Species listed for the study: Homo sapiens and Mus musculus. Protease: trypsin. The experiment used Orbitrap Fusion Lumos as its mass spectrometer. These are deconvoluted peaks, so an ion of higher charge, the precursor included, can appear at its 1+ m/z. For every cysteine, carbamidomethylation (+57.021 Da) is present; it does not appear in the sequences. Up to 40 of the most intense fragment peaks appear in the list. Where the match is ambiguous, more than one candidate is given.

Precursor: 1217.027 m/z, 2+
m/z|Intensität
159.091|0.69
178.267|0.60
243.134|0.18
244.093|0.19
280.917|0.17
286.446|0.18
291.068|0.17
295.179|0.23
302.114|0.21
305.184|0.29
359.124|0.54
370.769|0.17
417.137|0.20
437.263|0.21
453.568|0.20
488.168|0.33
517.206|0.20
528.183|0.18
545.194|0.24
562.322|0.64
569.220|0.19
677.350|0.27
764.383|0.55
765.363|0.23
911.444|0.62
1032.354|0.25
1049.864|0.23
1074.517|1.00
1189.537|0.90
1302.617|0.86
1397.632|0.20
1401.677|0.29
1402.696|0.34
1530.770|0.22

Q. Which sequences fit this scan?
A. ADGDWDDQEVLDYFSDKESAK
Confidence in the match: 99%

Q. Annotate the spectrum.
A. 159.091 (imm(W)) | 244.093 (b3) | 302.114 (DW internal) | 305.184 (y3) | 359.124 (b4) | 517.206 (a5) | 545.194 (b5) | 562.322 (y5) | 677.350 (y6) | 764.383 (y7) | 911.444 (y8) | 1032.354 (b9) | 1074.517 (y9) | 1189.537 (y10) | 1302.617 (y11) | 1401.677 (y12)